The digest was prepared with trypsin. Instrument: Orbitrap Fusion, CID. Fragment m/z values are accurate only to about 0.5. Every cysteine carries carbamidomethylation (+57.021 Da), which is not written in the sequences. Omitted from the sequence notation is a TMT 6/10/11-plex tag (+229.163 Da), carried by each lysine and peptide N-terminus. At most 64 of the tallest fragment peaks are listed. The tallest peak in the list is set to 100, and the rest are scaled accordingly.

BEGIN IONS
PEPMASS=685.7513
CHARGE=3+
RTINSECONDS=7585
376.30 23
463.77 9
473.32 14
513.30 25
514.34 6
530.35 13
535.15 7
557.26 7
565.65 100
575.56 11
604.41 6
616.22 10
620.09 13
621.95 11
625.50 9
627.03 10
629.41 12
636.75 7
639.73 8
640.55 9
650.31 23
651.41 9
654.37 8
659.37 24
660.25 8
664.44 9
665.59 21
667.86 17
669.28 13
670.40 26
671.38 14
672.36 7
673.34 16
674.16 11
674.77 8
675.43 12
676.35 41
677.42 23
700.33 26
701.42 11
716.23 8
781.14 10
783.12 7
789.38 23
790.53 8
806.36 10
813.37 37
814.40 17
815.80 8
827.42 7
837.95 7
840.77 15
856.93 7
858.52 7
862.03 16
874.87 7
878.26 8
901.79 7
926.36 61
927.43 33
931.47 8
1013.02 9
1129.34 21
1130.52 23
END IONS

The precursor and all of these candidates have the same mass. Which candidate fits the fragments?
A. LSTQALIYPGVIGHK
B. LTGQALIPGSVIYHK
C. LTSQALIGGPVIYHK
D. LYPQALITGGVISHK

LTGQALIPGSVIYHK, choice B.

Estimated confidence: firm
Matched peaks:
- 565.65: y8++
- 926.36: b7
- 676.35: y3
- 813.37: b6
- 927.43: b7 M+1
- 700.33: b5
- 513.30: y2
- 376.30: y1
- 677.42: y3 M+1
- 789.38: y4
- 814.40: b6 M+1
- 473.32: a3
- 629.41: b4
- 701.42: b5 M+1
- 621.95: y9++
- 806.36: y13++
- 463.77: b7++
- 790.53: y4 M+1
- 856.93: y14++
- 514.34: y2 M+1